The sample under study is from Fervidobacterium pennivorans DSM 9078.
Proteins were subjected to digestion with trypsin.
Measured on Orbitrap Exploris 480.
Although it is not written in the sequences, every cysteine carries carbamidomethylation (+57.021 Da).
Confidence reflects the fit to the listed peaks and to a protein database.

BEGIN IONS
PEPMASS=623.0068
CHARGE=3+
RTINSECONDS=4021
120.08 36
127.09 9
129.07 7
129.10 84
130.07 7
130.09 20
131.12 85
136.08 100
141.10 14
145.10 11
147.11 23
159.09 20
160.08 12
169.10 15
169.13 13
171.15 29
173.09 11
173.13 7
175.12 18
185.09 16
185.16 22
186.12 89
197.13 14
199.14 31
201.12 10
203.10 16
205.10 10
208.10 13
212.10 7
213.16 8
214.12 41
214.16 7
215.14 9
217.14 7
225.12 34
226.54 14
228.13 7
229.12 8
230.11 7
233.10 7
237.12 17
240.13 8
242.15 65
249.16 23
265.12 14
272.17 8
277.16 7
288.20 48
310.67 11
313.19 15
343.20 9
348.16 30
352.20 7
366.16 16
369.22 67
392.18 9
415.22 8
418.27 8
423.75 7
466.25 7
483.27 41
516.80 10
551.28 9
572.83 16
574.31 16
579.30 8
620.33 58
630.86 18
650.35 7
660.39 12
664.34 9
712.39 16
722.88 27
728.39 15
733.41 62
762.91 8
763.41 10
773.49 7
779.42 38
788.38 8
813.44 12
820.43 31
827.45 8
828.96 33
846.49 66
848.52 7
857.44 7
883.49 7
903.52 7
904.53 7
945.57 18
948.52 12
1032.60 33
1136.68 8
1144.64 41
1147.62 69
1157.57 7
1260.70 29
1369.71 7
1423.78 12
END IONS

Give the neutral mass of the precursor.
Result 1865.999 Da; calc: (m/z − 1.00728) × 3.

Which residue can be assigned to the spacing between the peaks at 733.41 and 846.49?
The interval measures 113.08 and matches leucine or isoleucine (L/I), residue mass 113.08.

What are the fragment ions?
175.12 (y_1+ +R), 272.17 (y_2+ +P), 369.22 (y_3+ +P), 483.27 (y_4+ +N), 620.33 (y_5+ +H), 310.67 (y_5++), 733.41 (y_6+ +L), 846.49 (y_7+ +I), 423.75 (y_7++), 945.57 (y_8+ +V), 1032.60 (y_9+ +S), 516.80 (y_9++), 1147.62 (y_10+ +D), 574.31 (y_10++), 1260.70 (y_11+ +I), 630.86 (y_11++), 1423.78 (y_12+ +Y), 712.39 (y_12++), 762.91 (y_13++ +T), 813.44 (y_14++ +T), 242.15 (b_2+ +LQ), 343.20 (b_3+ +T), 352.20 (y_3-NH3+), 466.25 (y_4-NH3+), 225.12 (b_2-NH3+), 214.16 (a_2+), 348.16 (int TTY-H2O), 366.16 (int TTY), 392.18 (int YID), 415.22 (int IDSV), 136.08 (Y immonium), 763.41 (y_13++ isotope)

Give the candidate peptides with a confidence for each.
1) LQTTYIDSVILHNPPR (confident)

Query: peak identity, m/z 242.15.
It is b_2+ at m/z 242.15: the first 2 residues (LQ), charge 1+.

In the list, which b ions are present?
b2 and b3.

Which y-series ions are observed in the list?
y1, y2, y3, y4, y5, y6, y7, y8, y9, y10, y11, y12, y13 and y14.

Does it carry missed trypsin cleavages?
No missed cleavages.